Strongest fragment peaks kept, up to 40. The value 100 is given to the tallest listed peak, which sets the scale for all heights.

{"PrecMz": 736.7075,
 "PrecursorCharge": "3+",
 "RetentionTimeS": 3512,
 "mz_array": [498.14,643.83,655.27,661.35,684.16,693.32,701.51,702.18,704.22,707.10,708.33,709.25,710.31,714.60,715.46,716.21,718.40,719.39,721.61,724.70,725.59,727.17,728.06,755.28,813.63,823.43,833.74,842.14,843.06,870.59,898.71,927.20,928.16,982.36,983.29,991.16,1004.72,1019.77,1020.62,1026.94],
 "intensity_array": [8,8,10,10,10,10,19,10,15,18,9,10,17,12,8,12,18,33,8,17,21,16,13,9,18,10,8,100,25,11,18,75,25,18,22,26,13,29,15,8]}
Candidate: [+57.0215]-LGQGIGPIHLNEVQC[+57.0215]TGTEK
ID confidence: speculative, 30%
Other contenders: something unlisted (fair, 70%)
Fragment ions: a5 (498.14); b12^2 (643.83); b13^2 (693.32); y14^2 (813.63); y7 (823.43); y15^2 (842.14); y16^2 (898.71); y17^2 (927.20); y18^2 (991.16); y19^2 (1019.77)

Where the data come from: In terms of species, the sample is from Rattus norvegicus. Sample conditions: strain: A10 (ATCC CRL-1476); material: aortic vascular smooth muscle cells; medium: high glucose DMEM with 10% fetal bovine serum; treatment: rabbit serum control pull-down; extract: immunoprecipitate eluate. The digesting enzyme was trypsin. Instrument used: LTQ Orbitrap Elite. Fragmentation used: CID. Fragments were measured at unit resolution, so match them within 0.5 m/z.